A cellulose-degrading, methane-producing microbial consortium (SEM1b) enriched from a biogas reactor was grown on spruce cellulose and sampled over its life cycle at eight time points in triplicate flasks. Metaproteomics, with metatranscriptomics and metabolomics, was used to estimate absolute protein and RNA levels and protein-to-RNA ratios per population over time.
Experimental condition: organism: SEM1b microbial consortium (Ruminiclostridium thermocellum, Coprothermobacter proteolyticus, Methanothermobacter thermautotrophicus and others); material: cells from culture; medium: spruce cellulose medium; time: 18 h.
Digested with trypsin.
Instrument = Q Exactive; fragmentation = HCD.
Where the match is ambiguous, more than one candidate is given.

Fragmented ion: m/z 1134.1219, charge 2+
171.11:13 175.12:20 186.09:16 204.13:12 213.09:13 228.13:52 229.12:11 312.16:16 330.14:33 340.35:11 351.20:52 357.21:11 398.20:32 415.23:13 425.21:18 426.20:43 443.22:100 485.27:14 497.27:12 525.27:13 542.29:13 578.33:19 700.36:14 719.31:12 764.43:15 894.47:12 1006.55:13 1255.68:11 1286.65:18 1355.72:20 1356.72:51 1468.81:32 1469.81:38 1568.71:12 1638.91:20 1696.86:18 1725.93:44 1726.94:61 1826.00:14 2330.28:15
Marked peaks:
- y2, 204.13
- y3, 351.20
- y5, 578.33
- y7, 764.43
- y9, 1006.55
- y12, 1355.72
- y13, 1468.81
- y15, 1638.91
- y16, 1725.93
- b4, 330.14
- b5, 443.22
- b6, 542.29
- b5-H2O, 425.21
- b5-NH3, 426.20
- b6-NH3, 525.27
- a5, 415.23
- int. GI, 171.11
- int. AN, 186.09
- int. NL, 228.13
- int. LVSG, 357.21
- y13 iso1, 1469.81
- y16 iso1, 1726.94
Peptide candidates:
* SGANLVSGIITTFIESVNIFGK, very strong, 99%
Modified residues: none | Elemental formula: C103H167N25O32 | Theoretical neutral mass: 2266.2209 Da | Precursor mass error: +3.7 ppm | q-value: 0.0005 | Organism: Acetivibrio thermocellus | Precursor neutral mass: 2266.229 Da | Order not fixed by the main ion series: S1-N4, G8-I9, T11-F13, I14-E15, S16-V17, N18-I19, G21-K22